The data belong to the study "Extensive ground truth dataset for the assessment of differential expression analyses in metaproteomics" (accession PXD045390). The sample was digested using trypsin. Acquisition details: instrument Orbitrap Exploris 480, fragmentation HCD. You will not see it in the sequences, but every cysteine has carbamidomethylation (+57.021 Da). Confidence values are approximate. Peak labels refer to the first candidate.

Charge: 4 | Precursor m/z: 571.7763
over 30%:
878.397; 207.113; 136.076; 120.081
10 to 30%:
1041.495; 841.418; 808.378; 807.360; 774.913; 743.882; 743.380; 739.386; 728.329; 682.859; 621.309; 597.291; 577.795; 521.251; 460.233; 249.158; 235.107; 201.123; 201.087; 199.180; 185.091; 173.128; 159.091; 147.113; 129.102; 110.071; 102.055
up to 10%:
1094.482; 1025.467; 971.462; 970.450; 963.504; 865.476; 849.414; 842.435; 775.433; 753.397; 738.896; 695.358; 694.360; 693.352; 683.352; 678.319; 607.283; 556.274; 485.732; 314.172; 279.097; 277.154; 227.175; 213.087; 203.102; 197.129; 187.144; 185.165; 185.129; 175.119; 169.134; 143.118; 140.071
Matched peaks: 175.119: y(1) | 460.233: y(4) | 597.291: y(5) | 728.329: y(6) | 841.418: y(7) | 970.450: y(8) | 485.732: y(8)^2 | 1041.495: y(9) | 521.251: y(9)^2 | 577.795: y(10)^2 | 621.309: y(11)^2 | 213.087: b(2)-H2O | 607.283: b(6)-H2O | 678.319: b(7)-H2O | 807.360: b(8)-H2O | 878.397: b(9)-H2O | 1025.467: b(10)-H2O | 102.055: a(1) | 203.102: a(2) | 173.128: internal-SL-CO | 185.129: internal-LA | 201.087: internal-AE | 201.123: internal-SL | 207.113: internal-FS-CO | 235.107: internal-FS | 314.172: internal-LAE | 110.071: H immonium | 120.081: F immonium | 971.462: y(8)+i
Rank 1: ETSGLHAEAFSLAELMHGPMR
Assignment confidence: 90%
Competing matches: none found
Theoretical neutral mass: 2283.0776 Da
Matched intensity: 55%
Bonds covered: 9 of 20
Residues the ladder does not order: E1-F10, G18-M20